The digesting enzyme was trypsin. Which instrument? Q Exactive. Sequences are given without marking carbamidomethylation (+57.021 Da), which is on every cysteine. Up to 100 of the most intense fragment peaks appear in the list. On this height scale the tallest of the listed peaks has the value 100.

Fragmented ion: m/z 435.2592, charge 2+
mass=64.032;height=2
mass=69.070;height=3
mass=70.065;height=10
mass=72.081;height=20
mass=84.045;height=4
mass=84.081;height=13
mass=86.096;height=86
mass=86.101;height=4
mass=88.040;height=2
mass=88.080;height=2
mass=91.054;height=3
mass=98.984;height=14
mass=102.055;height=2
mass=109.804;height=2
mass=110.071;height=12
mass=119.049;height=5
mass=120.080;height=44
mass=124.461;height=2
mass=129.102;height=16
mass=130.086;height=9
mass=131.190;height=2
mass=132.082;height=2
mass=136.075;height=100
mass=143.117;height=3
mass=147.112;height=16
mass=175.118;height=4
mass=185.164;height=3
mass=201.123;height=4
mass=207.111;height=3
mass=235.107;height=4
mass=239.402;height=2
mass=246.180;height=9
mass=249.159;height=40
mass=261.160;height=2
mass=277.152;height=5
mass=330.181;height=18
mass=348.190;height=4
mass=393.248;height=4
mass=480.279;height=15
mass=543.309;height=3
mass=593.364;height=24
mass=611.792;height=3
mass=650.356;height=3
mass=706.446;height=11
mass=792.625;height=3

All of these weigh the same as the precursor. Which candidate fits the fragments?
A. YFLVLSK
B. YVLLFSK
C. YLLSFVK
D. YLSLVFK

YLLSFVK, candidate C.

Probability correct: 0.99
Fragment assignments: {"imm V": 72.081, "imm K-NH3": 84.081, "imm L/I": 86.096, "imm F": 120.080, "y1-H2O": 129.102, "y1-NH3": 130.086, "imm Y": 136.075, "y1": 147.112, "int LS": 201.123, "int SF-CO": 207.111, "int SF": 235.107, "y2": 246.180, "a2": 249.159, "b2": 277.152, "int LSF-H2O": 330.181, "int LSF": 348.190, "y3": 393.248, "y4": 480.279, "y5": 593.364, "y6": 706.446}